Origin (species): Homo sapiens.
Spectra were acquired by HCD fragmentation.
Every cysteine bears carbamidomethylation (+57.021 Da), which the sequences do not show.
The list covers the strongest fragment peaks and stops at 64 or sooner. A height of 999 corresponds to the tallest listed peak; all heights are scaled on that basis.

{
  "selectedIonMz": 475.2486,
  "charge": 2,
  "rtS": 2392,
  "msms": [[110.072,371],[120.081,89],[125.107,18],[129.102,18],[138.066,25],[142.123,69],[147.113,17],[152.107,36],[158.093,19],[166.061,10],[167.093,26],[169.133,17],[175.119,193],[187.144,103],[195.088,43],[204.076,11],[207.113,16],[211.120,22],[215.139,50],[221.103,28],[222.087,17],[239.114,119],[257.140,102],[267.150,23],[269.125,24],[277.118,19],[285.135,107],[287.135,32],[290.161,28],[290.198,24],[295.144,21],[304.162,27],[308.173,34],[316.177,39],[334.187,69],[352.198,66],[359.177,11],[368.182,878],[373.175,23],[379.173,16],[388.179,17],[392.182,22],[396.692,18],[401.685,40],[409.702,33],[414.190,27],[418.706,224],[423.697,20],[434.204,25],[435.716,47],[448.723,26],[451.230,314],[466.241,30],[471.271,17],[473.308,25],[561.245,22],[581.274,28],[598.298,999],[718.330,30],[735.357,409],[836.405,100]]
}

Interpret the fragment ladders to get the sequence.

Precursor (2+) at m/z 475.2486: neutral mass 948.483 Da.

The y ions, taken from the C-terminus, build up from water plus a proton (19.018):
y1 175.119: +156.101 = R
y2 304.162: +129.043 = E
y3 451.230: +147.068 = F
y4 598.298: +147.068 = F
y5 735.357: +137.059 = H
y6 836.405: +101.048 = T
Mass difference, last y ion to MH+: 113.08 = L/I

b series, read from the N-terminus, beginning at a proton (1.007):
b2 215.139: +214.132 = a gap that may be L/I + T (this step gives no order)
b3 352.198: +137.059 = H

With a calculated mass of 948.482 Da, LTHFFER is the matched peptide. Caveat: nothing in these steps tells L from I.

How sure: 0.99
Peak assignments: 110.072 [imm H], 120.081 [imm F], 158.093 [y1-NH3], 175.119 [y1], 187.144 [a2], 211.120 [TH-CO internal], 215.139 [b2], 221.103 [TH-H2O internal], 239.114 [TH internal], 257.140 [HF-CO internal], 267.150 [FF-CO internal], 277.118 [FE internal], 285.135 [HF internal], 287.135 [y2-NH3], 295.144 [FF internal], 304.162 [y2], 334.187 [b3-H2O], 352.198 [b3], 359.177 [y5-H2O²⁺], 368.182 [y5²⁺], 409.702 [y6-H2O²⁺], 418.706 [y6²⁺], 434.204 [y3-NH3], 451.230 [y3], 466.241 [p-H2O²⁺], 561.245 [HFFE internal], 581.274 [y4-NH3], 598.298 [y4], 718.330 [y5-NH3], 735.357 [y5], 836.405 [y6]